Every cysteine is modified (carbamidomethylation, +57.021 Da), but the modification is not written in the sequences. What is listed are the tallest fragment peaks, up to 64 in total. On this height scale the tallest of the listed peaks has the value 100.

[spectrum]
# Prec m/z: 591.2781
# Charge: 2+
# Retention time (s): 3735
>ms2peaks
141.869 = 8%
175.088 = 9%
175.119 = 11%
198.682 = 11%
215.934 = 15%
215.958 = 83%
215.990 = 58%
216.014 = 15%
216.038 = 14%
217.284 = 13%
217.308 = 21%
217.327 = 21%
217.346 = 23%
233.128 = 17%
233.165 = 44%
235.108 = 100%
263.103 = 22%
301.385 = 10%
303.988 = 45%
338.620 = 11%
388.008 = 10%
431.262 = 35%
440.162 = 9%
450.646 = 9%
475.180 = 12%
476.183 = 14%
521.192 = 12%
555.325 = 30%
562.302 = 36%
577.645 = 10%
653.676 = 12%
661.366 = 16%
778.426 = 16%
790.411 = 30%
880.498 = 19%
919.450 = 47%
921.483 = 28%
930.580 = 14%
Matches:
1. DFEEVMGQVK (high)
Mods: none
Backbone bonds with an ion: 5 of 9
Organism: Danio rerio
Neutral mass: 1180.542 Da
Explained peaks:
  431.262 y4
  562.302 y5
  661.366 y6
  790.411 y7
  919.450 y8
  263.103 b2
  521.192 b4
  235.108 a2

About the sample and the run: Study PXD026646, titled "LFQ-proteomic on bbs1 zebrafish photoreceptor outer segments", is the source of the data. This sample is of Danio rerio origin. The sample: material: photoreceptor outer segments (retina); genotype: bbs1 knockout; time: adult, 5 months; extract: sucrose gradient enriched outer segments. Enzymatic digestion was performed using trypsin. Note that the data were acquired on Q Exactive HF with HCD fragmentation.